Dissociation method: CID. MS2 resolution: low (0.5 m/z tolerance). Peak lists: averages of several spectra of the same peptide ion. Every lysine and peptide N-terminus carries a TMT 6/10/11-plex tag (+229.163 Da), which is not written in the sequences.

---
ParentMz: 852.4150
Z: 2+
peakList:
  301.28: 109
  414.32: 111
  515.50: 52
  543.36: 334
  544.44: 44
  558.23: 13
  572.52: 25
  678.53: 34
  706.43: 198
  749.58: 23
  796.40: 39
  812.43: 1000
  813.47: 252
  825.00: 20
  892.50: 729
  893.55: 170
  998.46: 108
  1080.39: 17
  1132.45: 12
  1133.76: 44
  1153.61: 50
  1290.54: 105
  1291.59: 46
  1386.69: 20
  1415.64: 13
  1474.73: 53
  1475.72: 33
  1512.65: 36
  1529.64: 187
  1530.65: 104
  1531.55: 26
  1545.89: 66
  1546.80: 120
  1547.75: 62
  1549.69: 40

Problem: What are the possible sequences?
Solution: ALEYADFNNFDR
Estimated confidence: 99%

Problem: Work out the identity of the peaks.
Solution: b1 at 301.28 | b2 at 414.32 | a3 at 515.50 | b3 at 543.36 | b3 13C at 544.44 | y9-H2O 2+ at 572.52 | a4 at 678.53 | b4 at 706.43 | a5 at 749.58 | y6 at 812.43 | y6 13C at 813.47 | b6 at 892.50 | b6 13C at 893.55 | y8 at 998.46 | b8 at 1153.61 | y10 at 1290.54 | y10 13C at 1291.59 | b11-NH3 at 1512.65 | b11 at 1529.64 | b11 13C at 1530.65

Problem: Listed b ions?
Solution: b1, b2, b3, b4, b6, b8 and b11.

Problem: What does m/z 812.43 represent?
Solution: m/z 812.43 is labelled y6, which refers to the last 6 residues (FNNFDR), charge 1+.

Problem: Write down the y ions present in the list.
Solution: y6, y8 and y10.